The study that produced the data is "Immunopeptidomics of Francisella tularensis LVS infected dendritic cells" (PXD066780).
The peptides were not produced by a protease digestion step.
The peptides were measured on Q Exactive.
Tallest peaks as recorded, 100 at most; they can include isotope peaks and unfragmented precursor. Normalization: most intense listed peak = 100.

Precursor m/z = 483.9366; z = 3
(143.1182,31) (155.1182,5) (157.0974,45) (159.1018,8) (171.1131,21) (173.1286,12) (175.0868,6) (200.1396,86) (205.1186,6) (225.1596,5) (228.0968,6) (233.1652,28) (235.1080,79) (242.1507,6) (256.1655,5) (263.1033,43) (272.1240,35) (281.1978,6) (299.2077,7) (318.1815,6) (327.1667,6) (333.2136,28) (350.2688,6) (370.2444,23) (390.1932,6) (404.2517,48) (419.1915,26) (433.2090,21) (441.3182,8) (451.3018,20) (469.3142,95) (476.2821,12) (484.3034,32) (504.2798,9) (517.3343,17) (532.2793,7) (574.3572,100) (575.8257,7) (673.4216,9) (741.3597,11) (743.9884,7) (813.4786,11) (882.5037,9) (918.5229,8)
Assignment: GVDFIGSTVGLAKVS (high)
Modifications: none
Formula: C65H108N16O21
Monoisotopic mass: 1448.7875 Da
Mass error: +0.3 ppm
Bonds covered: 10 of 14
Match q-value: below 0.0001
Protein: Disintegrin and metalloproteinase domain-containing protein 8 (Adam8, Q05910)
Protein positions: 288-302
Protein's organism: Mus musculus
Observed mass: 1448.788 Da
Order not fixed by the main ion series: G1-V2, G6-T8, V14-S15
Fragment matches: b2 = 157.0974, y2 = 205.1186, int GLA = 242.1507, b3 = 272.1240, int AKV = 299.2077, int FIG = 318.1815, y3 = 333.2136, int GLAK = 370.2444, y4 = 404.2517, b4 = 419.1915, int DFIG = 433.2090, a5 = 504.2798, y5 = 517.3343, b5 = 532.2793, y6 = 574.3572, y7 = 673.4216, y10 = 918.5229